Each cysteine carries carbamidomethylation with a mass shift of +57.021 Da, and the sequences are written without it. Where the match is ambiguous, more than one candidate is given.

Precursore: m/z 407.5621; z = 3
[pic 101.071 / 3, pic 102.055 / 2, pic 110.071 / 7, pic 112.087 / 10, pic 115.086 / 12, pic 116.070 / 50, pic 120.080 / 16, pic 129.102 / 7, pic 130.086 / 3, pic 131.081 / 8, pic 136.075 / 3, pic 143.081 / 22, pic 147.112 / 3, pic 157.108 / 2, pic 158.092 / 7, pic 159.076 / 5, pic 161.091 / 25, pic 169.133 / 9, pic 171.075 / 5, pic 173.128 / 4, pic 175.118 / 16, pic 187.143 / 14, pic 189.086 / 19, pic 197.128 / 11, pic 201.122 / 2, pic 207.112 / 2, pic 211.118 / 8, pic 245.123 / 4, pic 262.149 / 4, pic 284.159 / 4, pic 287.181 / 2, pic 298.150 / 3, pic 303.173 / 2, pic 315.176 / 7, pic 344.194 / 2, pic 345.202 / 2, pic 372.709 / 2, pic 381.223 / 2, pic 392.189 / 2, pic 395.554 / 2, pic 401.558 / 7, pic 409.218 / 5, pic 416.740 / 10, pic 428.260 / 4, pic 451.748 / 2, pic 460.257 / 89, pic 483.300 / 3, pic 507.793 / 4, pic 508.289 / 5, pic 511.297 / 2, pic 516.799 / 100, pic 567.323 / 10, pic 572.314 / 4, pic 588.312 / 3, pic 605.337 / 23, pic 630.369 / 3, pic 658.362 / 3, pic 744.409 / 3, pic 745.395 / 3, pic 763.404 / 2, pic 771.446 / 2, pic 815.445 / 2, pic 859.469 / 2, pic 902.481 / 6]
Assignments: 175.118 -> y(1); 262.149 -> y(2); 409.218 -> y(3); 508.289 -> y(4); 605.337 -> y(5); 303.173 -> y(5)^2; 381.223 -> y(6)^2; 416.740 -> y(7)^2; 460.257 -> y(8)^2; 516.799 -> y(9)^2; 567.323 -> y(10)^2; 189.086 -> b(2); 157.108 -> y(1)-H2O; 158.092 -> y(1)-NH3; 245.123 -> y(2)-NH3; 392.189 -> y(3)-NH3; 588.312 -> y(5)-NH3; 744.409 -> y(6)-NH3; 372.709 -> y(6)-NH3^2; 815.445 -> y(7)-NH3; 902.481 -> y(8)-NH3; 451.748 -> y(8)-NH3^2; 507.793 -> y(9)-H2O^2; 171.075 -> b(2)-H2O; 284.159 -> b(3)-H2O; 161.091 -> a(2); 401.558 -> p-H2O^3; 131.081 -> int SA-CO; 159.076 -> int SA; 169.133 -> int PV-CO; 173.128 -> int IS-CO; 197.128 -> int PV; 201.122 -> int IS; 315.176 -> int SAR; 344.194 -> int PVF; 428.260 -> int ISAR; 112.087 -> immonium R-NH3; 120.080 -> immonium F
Match: STISARPVFSR (prob. 0.99)
Molecular formula: C53H89N17O16
Calculated mass: 1219.6673 Da
Share of listed intensity explained: 72%
Observed mass: 1219.664 Da

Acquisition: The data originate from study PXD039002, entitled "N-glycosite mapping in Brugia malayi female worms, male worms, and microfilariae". The sample was taken from Brugia malayi. Sample conditions: material: whole worms; time: adult male; treatment: PNGase F deglycosylation in 18O water; extract: total tryptic peptides (no enrichment). The peptides come from proteins digested with trypsin. The instrument used was Q Exactive.